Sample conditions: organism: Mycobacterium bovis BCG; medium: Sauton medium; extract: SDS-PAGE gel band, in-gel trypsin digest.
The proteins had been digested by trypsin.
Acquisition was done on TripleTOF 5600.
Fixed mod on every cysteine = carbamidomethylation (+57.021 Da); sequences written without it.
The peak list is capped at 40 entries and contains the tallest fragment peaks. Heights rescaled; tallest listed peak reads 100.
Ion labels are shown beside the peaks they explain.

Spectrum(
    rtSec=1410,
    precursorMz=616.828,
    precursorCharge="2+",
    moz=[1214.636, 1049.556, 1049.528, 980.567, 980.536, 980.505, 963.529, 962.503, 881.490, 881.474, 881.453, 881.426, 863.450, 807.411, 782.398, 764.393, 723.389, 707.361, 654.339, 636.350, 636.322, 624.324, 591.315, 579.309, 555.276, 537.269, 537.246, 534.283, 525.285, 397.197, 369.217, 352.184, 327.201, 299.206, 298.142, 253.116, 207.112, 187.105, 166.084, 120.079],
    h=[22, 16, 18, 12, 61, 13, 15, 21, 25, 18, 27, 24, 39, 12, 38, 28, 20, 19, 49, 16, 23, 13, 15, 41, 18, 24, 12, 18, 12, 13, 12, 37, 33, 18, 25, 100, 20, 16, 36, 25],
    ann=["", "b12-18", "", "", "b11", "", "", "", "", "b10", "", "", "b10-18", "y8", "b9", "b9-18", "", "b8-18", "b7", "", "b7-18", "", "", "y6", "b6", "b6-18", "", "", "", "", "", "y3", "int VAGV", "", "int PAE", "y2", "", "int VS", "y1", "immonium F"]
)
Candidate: VGTPAEVAGVVSF - near certain
Molecular formula: C56H89N13O18
Share of listed intensity explained: 66%
Bond coverage: 7 of 12
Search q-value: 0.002
Peptide ends: one end was not made by the enzyme
Order not shown by the fragments: V1-A5, A8-G9